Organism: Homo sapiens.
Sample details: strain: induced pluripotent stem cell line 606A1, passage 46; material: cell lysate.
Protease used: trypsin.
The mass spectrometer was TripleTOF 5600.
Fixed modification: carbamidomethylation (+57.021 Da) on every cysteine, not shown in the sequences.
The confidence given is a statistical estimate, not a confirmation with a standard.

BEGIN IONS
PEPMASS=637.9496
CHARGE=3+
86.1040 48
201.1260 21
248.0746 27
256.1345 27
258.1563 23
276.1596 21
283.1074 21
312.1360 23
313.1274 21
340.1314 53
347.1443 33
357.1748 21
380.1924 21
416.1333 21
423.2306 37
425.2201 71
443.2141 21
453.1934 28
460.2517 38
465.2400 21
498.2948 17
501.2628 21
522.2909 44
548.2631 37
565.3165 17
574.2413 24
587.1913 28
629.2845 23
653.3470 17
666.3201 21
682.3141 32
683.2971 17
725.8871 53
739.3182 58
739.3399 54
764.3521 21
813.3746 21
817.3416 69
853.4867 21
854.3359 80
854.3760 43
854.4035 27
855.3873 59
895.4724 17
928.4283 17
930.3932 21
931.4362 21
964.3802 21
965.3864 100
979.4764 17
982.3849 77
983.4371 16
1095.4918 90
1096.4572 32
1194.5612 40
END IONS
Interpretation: EGGGGISCVLQDGCVFEK, probability 90%
Modifications: only the fixed ones
Elemental formula: C79H126N22O29S2
Calculated mass: 1910.8502 Da
Error: -12.2 ppm
Backbone bonds with an ion: 8 of 17
From protein: Oxygen-dependent coproporphyrinogen-III oxidase, mitochondrial (CPOX, P36551)
Position in protein: 185-202
Organism: Homo sapiens
Observed mass: 1910.827 Da
Order taken from the database: E1-C8, L10-Q11, E17-K18
Ions assigned:
- 276.1596: y2
- 283.1074: b4-H2O
- 340.1314: b5-H2O
- 357.1748: internal LQD
- 423.2306: y3
- 522.2909: y4
- 548.2631: y9^2
- 682.3141: y5
- 739.3399: y6
- 817.3416: b9
- 854.3760: y7
- 854.4035: y16-H2O^2
- 965.3864: y8-NH3
- 1194.5612: y10